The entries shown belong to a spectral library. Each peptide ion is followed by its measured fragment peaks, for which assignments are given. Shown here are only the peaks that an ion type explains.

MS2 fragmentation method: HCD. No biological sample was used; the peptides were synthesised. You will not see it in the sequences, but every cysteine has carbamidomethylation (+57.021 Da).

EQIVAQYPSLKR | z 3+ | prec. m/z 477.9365
136.076 [6.9%] imm(Y)
143.118 [1.4%] int. VA-CO
171.113 [2.3%] int. VA
175.119 [2.2%] y1
185.165 [7.4%] int. IV-CO
200.103 [10.2%] int. AQ
213.160 [5.4%] int. IV
240.098 [26.7%] b2-H2O
241.082 [2.8%] b2-NH3
258.108 [12.2%] b2
264.134 [1.5%] int. QY-CO
284.197 [1.2%] int. IVA
292.129 [1.2%] int. QY
299.171 [6.1%] int. VAQ
300.695 [9.0%] y5^2
353.182 [28.2%] b3-H2O
354.541 [1.9%] y9^3
363.166 [3.4%] int. AQY
371.192 [3.0%] b3
382.227 [12.8%] y6^2
392.236 [4.3%] y10^3
412.255 [1.5%] int. QIVA
437.251 [7.7%] y7-H2O^2
437.744 [11.2%] y7-NH3^2
446.256 [13.8%] y7^2
452.250 [7.7%] b4-H2O
462.235 [1.9%] int. VAQY
470.261 [1.0%] b4
472.262 [3.6%] precursor-NH3^3
481.775 [100.0%] y8^2
503.330 [3.0%] y4
522.797 [1.9%] y9-NH3^2
523.290 [3.2%] b5-H2O
531.309 [82.7%] y9^2
541.298 [1.1%] b5
587.851 [46.4%] y10^2
600.383 [38.4%] y5
643.367 [2.6%] y11-NH3^2
669.357 [2.0%] b6
763.447 [14.9%] y6
891.505 [3.1%] y7
962.542 [5.0%] y8
ID confidence: high, 99%

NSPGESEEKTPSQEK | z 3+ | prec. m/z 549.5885
129.102 [41.2%] y1-H2O
130.086 [5.7%] y1-NH3
147.113 [12.2%] y1
155.081 [8.4%] int. PG
159.076 [3.5%] int. GE-CO
174.087 [44.6%] a2
187.071 [3.5%] int. GE
202.083 [21.9%] b2
258.144 [7.5%] y2-H2O
276.155 [6.1%] y2
284.123 [10.7%] int. PGE
294.654 [6.7%] y5^2
345.178 [3.6%] y6^2
371.159 [5.3%] int. SPGE
442.193 [4.1%] int. PSQE
482.563 [27.2%] y13^3
491.245 [7.5%] y4
500.200 [4.6%] int. PGESE
543.587 [5.8%] precursor-H2O^3
570.289 [4.5%] y5-H2O
581.785 [14.2%] y10^2
588.299 [56.7%] y5
637.299 [4.2%] y11-H2O^2
646.299 [7.7%] y11^2
665.809 [6.9%] y12-H2O^2
671.338 [6.0%] y6-H2O
674.815 [47.7%] y12^2
689.347 [25.0%] y6
714.335 [12.2%] y13-H2O^2
723.342 [100.0%] y13^2
766.856 [5.0%] y14^2
817.442 [11.1%] y7
946.487 [7.8%] y8
1162.569 [6.9%] y10
ID confidence: high, 99%

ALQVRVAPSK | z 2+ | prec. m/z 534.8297
101.071 [2.5%] imm(Q)
129.102 [20.2%] y1-H2O
130.086 [9.5%] y1-NH3
147.113 [26.1%] y1
157.134 [29.7%] a2
185.092 [2.8%] int. PS
185.128 [15.5%] b2
216.132 [1.5%] y2-H2O
234.145 [6.1%] y2
295.175 [1.6%] b3-H2O
313.187 [21.2%] b3
331.197 [70.2%] y3
334.215 [2.9%] b6^2
369.735 [8.1%] b7^2
402.233 [9.6%] y4
412.253 [1.8%] b4
418.262 [6.4%] b8^2
433.763 [3.6%] y8-H2O^2
434.257 [2.9%] y8-NH3^2
442.770 [34.3%] y8^2
499.313 [21.0%] y9^2
501.303 [3.7%] y5
525.826 [34.5%] precursor-H2O^2
568.357 [7.2%] b5
650.395 [1.5%] b6-NH3
657.403 [10.8%] y6
667.422 [11.7%] b6
710.470 [5.5%] a7
721.432 [2.0%] b7-NH3
738.462 [100.0%] b7
756.471 [20.8%] y7
835.513 [1.8%] b8
866.525 [3.7%] y8-H2O
867.511 [4.9%] y8-NH3
884.530 [35.3%] y8
904.538 [2.8%] b9-H2O
922.546 [32.2%] b9
ID confidence: high, 99%

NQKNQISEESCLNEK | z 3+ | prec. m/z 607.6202
129.102 [21.8%] y1-H2O
130.086 [6.3%] y1-NH3
147.113 [11.6%] y1
189.087 [9.2%] int. SE-CO
199.072 [5.5%] int. SE-H2O
217.082 [15.2%] int. SE
226.083 [13.1%] b2-NH3
243.109 [30.1%] b2
258.145 [5.9%] y2-H2O
298.643 [12.5%] b5-NH3^2
307.156 [21.2%] b5^2
346.126 [7.4%] int. SEE
354.179 [7.4%] b3-NH3
355.188 [6.2%] b6-NH3^2
363.698 [6.3%] b6^2
371.204 [7.8%] b3
373.172 [8.0%] y3-NH3
375.672 [5.2%] y6^2
390.198 [30.4%] y3
398.705 [5.7%] b7-NH3^2
407.216 [5.9%] b7^2
484.288 [5.1%] int. KNQI
485.252 [7.9%] b4
503.284 [21.1%] y4
539.226 [5.3%] y9-H2O^2
596.277 [24.7%] b5-NH3
601.611 [5.9%] precursor-H2O^3
613.306 [69.7%] b5
663.313 [26.0%] y5
709.365 [8.8%] b6-NH3
726.394 [13.8%] b6
750.346 [70.1%] y6
780.876 [5.2%] y13-H2O^2
781.367 [8.6%] y13-NH3^2
789.875 [29.4%] y13^2
845.390 [4.8%] y14-NH3^2
861.382 [11.0%] y7-H2O
879.389 [58.3%] y7
990.421 [8.8%] y8-H2O
1008.431 [41.4%] y8
1077.452 [15.8%] y9-H2O
1095.463 [100.0%] y9
ID confidence: high, 99%